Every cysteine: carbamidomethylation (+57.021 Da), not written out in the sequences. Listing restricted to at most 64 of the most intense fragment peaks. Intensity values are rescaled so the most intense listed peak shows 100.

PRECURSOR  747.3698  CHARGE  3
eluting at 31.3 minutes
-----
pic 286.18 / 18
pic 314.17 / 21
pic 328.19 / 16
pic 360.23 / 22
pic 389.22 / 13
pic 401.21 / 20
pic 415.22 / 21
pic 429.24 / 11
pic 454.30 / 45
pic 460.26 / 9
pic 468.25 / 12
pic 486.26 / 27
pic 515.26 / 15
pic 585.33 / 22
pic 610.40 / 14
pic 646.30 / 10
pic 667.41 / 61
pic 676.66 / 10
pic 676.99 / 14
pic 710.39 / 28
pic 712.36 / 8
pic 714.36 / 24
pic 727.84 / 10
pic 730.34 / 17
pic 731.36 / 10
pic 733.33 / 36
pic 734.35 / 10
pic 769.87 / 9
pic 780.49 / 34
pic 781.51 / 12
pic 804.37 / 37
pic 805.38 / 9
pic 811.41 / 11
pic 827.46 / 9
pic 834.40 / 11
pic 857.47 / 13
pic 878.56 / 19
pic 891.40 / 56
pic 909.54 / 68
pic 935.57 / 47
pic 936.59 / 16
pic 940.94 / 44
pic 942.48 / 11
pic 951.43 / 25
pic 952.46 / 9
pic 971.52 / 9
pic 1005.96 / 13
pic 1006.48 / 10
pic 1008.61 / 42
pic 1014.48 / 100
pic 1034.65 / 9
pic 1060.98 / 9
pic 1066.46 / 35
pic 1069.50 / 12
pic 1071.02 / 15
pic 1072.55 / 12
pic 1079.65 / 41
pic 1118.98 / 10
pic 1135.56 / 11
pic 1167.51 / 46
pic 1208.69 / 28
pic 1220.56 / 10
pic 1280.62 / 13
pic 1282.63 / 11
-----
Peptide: VLFVNEDTEVTNFGEHLVR + a sodium ion in place of a proton (+21.982 Da) (site open), high
Neutral mass: 2239.088 Da
What each peak is: y6 at 710.39, y7 at 857.47, y7++ at 429.24, y8 at 971.52, y8++ at 486.26, y9 at 1072.55, y12++ at 712.36, y13++ at 769.87, y14++ at 834.40, y15++ at 891.40, y16++ at 940.94, y17++ at 1014.48, y18++ at 1071.02, b3 at 360.23, b9 at 1069.50, y17-NH3++ at 1005.96

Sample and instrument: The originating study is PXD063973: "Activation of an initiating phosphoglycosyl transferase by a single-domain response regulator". The origin of the sample is Myxococcus xanthus DK 1622. The sample: strain: DK1622 background; material: cells. The proteins were cleaved with trypsin. Acquisition: HCD on Orbitrap Exploris 480.